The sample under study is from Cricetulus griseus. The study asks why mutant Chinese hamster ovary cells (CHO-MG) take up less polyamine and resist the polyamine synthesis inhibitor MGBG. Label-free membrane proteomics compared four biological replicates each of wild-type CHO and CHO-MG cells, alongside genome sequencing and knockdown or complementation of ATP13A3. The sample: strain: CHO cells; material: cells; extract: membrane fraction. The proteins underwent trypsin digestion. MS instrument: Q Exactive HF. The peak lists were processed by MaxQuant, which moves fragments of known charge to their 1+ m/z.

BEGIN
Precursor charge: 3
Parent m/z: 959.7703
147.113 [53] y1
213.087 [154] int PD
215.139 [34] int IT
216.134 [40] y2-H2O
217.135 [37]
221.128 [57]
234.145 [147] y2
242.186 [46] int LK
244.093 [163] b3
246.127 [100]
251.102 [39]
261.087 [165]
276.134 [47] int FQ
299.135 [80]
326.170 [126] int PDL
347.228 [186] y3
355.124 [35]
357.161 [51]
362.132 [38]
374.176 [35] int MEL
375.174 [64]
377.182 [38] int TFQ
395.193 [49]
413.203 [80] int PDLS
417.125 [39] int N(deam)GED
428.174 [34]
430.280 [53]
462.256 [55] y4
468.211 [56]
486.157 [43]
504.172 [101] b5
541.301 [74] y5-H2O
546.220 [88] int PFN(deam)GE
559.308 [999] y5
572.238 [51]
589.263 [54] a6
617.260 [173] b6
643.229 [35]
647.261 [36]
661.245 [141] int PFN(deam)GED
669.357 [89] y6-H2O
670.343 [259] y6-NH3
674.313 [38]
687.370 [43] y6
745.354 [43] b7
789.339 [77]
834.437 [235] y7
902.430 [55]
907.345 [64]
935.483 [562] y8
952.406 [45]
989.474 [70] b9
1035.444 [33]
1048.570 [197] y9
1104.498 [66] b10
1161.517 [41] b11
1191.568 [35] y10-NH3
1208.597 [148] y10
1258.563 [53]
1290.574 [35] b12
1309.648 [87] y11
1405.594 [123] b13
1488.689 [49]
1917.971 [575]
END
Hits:
  AGDMELKPFN(deam)GEDYTC(cam)ITFQPDLSK - 0.99
Modified residues: deamidation on N10 and carbamidomethylation on C16
Formula: C126H189N29O44S2
Calculated monoisotopic mass: 2876.2885 Da
Organism: Cricetulus griseus
Measured neutral mass: 2876.289 Da
Stretches of unproven order: A1-D3, M4-E5, P8-F9